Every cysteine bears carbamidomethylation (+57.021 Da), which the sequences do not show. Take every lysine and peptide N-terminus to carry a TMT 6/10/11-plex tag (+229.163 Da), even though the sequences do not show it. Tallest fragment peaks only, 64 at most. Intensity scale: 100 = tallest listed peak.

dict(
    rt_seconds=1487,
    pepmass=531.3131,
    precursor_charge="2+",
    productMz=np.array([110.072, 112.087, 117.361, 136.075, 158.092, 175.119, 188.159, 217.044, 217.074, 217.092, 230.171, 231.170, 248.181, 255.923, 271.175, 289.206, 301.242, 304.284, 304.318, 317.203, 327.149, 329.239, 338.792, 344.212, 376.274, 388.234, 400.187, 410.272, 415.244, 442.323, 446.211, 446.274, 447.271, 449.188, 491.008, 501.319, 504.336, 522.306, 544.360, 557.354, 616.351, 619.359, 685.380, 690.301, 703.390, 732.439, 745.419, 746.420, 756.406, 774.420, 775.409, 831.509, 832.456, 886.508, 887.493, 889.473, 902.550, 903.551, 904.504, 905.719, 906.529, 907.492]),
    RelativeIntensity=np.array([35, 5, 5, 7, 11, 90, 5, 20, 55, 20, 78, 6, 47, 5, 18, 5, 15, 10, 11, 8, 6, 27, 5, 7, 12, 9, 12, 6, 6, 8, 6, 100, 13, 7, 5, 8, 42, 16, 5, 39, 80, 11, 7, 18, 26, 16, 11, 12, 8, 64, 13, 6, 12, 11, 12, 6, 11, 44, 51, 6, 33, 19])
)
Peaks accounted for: y4 at 446.274 | y1 at 175.119 | b4 at 616.351 | tag ion at 230.171 | b6 at 774.420 | b5 at 703.390 | y2-NH3 at 271.175 | parent-H2O++ at 522.306 | b7 at 887.493 | a6 at 746.420 | y1-NH3 at 158.092 | y7 at 745.419 | b2 at 388.234 | b6-H2O at 756.406 | b1 at 317.203 | b3 at 501.319 | b5-H2O at 685.380 | immonium R-NH3 at 112.087 | a1 at 289.206
Interpretation: SALDSAIR - firm
Formula: C42[13C]4H81N12[15N]O15; Theoretical neutral mass: 1060.6080 Da; Explained intensity: 45%; Bond coverage: 7 of 7; Source protein: Protein FAM3C (Fam3c, Q810F4); Location: 42-49; Species: Rattus norvegicus; Precursor neutral mass: 1060.612 Da; Order not fixed by the main ion series: none

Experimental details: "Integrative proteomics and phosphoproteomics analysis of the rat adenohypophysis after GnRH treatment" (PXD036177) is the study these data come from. The sample material stems from Rattus norvegicus. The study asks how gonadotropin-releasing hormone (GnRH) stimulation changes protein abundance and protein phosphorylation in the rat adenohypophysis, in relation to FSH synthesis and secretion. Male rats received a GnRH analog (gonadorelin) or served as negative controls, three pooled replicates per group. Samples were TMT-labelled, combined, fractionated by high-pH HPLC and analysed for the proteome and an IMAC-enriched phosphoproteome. Sample conditions: material: adenohypophysis; multiplexed conditions: negative control and GnRH (gonadorelin) treated. Enzyme used for proteolysis: trypsin. Acquisition details: instrument Q Exactive HF, fragmentation HCD.